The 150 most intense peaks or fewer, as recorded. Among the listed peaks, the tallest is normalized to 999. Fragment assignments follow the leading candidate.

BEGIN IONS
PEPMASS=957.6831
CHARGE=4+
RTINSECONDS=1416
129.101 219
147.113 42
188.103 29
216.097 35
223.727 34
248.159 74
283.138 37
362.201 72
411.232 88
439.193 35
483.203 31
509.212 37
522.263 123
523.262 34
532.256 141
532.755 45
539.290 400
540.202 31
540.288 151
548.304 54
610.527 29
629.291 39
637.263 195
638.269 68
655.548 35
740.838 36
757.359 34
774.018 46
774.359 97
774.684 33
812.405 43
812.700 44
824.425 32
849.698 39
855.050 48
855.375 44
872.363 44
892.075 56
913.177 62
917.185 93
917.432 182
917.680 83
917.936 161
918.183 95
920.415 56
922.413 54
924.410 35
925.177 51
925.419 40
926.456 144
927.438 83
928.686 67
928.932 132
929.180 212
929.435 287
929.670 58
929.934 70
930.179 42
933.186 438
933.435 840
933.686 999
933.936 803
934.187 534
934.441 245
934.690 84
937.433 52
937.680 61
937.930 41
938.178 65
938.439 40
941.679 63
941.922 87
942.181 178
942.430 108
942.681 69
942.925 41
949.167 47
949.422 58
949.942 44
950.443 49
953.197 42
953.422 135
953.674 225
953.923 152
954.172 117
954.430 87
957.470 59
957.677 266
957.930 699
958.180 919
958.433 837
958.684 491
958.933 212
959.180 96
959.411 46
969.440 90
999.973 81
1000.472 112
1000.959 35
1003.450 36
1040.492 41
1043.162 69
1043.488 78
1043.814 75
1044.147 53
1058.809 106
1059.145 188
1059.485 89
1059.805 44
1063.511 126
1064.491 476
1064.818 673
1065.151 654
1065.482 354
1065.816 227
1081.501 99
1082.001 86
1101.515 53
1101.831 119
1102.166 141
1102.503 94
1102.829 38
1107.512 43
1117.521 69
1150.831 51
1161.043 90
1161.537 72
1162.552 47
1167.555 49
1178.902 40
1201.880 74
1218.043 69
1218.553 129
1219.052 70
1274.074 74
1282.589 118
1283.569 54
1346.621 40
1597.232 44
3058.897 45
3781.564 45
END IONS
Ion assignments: [(147.113, "y1"), (248.159, "y2"), (362.201, "y3"), (548.304, "y5"), (812.405, "y7"), (926.456, "y8"), (1063.511, "y9"), (532.256, "y9++"), (999.973, "y17++"), (1081.501, "y18++"), (774.018, "y20+++"), (1218.043, "y21++"), (855.050, "y22+++"), (969.440, "y25+++"), (1064.491, "y28+++"), (509.212, "b4"), (637.263, "b5"), (922.413, "b8"), (129.101, "y1-H2O"), (411.232, "b4-H3PO4"), (539.290, "b5-H3PO4"), (824.425, "b8-H3PO4"), (1167.555, "b11-H3PO4"), (933.186, "precursor-H3PO4++++"), (941.679, "precursor-CH4SO++++"), (953.197, "precursor-H2O++++"), (953.422, "precursor-NH3++++"), (957.677, "precursor++++"), (532.755, "y9++ iso1"), (540.288, "b5-H3PO4 iso1"), (638.269, "b5 iso1"), (774.359, "y20+++ iso1"), (933.435, "precursor-H3PO4++++ iso1"), (933.686, "precursor-H3PO4++++ iso2"), (933.936, "precursor-H3PO4++++ iso3"), (941.922, "precursor-CH4SO++++ iso1"), (942.181, "precursor-CH4SO++++ iso2"), (942.430, "precursor-CH4SO++++ iso3"), (953.674, "precursor-NH3++++ iso1"), (953.923, "precursor-NH3++++ iso2"), (954.172, "precursor-NH3++++ iso3"), (957.930, "precursor++++ iso1"), (958.180, "precursor++++ iso2"), (958.433, "precursor++++ iso3"), (1000.472, "y17++ iso1"), (1064.818, "y28+++ iso1"), (1065.151, "y28+++ iso2"), (1065.482, "y28+++ iso3"), (1082.001, "y18++ iso1"), (1218.553, "y21++ iso1"), (1219.052, "y21++ iso2")]
Top candidate: KS[+79.9663]NVQPSTSQQQDSAYTKEEM[+15.9949]TTVHNTYSVNTK
Match confidence: 0.85
Not ruled out: something else (0.15)
Chemical formula: C155H248N45O64PS
Monoisotopic mass: 3826.6993 Da
Precursor mass error: +1.0 ppm
Explained intensity: 62%
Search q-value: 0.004
Species: Caenorhabditis elegans
Order taken from the database: K1-V4, P6-T8, S9-Q11, S14-A15, T17-V24, T27-Y28, S29-V30

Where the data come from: Taxon: Caenorhabditis elegans. Conditions of this sample: material: embryos; treatment: heat stress (26 °C); extract: GFP-Trap immunoprecipitation. The digesting enzyme was trypsin. Instrument = Orbitrap Exploris 480; fragmentation = HCD.